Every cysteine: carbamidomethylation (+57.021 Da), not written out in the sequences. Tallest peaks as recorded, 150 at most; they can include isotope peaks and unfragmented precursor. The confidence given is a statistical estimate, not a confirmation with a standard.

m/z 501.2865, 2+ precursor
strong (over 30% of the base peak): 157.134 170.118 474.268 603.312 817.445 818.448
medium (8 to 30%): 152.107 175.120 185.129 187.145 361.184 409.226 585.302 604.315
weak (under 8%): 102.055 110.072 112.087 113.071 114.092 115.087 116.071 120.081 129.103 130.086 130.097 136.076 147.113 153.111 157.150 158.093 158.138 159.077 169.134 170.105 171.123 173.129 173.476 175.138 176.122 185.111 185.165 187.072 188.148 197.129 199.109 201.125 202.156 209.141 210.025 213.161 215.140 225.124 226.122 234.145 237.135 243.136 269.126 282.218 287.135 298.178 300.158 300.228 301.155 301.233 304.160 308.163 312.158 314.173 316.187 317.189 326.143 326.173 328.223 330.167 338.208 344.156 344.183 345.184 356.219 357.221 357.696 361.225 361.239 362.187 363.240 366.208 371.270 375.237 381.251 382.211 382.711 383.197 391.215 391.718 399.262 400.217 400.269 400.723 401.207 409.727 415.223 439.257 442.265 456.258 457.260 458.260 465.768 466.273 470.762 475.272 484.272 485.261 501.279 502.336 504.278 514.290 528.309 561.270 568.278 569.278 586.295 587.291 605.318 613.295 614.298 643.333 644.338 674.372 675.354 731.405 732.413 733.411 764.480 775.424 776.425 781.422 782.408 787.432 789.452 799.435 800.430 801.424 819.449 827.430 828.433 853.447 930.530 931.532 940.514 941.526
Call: AIK(hib)ELGER
Confidence: 0.90
Modified residues: hydroxyisobutyrylation on K3
Calculated monoisotopic mass: 1000.5553 Da
Precursor mass error: +3.1 ppm
Share of listed intensity explained: 73%
Bonds covered: 7 of 7
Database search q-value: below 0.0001
Protein: Reticulon-3 (Rtn3, Q9ES97)
Neutral mass: 1000.558 Da
Stretches of unproven order: none
Annotation: 817.445 -> y6 | 157.134 -> a2 | 603.312 -> y5 | 474.268 -> y4 | 818.448 -> y6 isotope | 175.120 -> y1 | 361.184 -> y3 | 604.315 -> y5 isotope | 409.226 -> y6²⁺ | 185.129 -> b2 | 585.302 -> y5-H2O | 316.187 -> internal-K(hib)E-CO | 475.272 -> y4 isotope | 799.435 -> y6-H2O | 344.183 -> internal-K(hib)E | 399.262 -> b3 | 158.138 -> a2 isotope | 158.093 -> y1-NH3 | 300.228 -> internal-IK(hib)-CO | 409.727 -> y6²⁺ isotope | 187.072 -> internal-GE | 400.217 -> y6-H2O²⁺ | 930.530 -> y7 | 465.768 -> y7²⁺ | 326.173 -> internal-K(hib)E-H2O | 243.136 -> internal-EL | 215.140 -> internal-EL-CO | 304.160 -> y2 | 819.449 -> y6 2nd isotope | 362.187 -> y3 isotope | 328.223 -> internal-IK(hib) | 287.135 -> y2-NH3 | 344.156 -> y3-NH3 | 112.087 -> Imm-R-NH3 | 300.158 -> internal-ELG | 381.251 -> b3-H2O | 317.189 -> internal-K(hib)E-CO isotope | 345.184 -> internal-K(hib)E isotope | 528.309 -> b4 | 400.269 -> b3 isotope | 514.290 -> internal-K(hib)ELG | 931.532 -> y7 isotope | 176.122 -> y1 isotope | 159.077 -> internal-GE-CO | 466.273 -> y7²⁺ isotope | 456.258 -> y4-H2O | 605.318 -> y5 2nd isotope | 225.124 -> internal-EL-H2O | 301.233 -> internal-IK(hib)-CO isotope | 371.270 -> a3 | 102.055 -> Imm-E

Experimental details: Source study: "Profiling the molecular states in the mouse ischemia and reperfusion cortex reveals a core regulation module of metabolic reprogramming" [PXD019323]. Sample organism: Mus musculus. Digested with trypsin. The spectra come from Q Exactive Plus, and fragmentation was by HCD.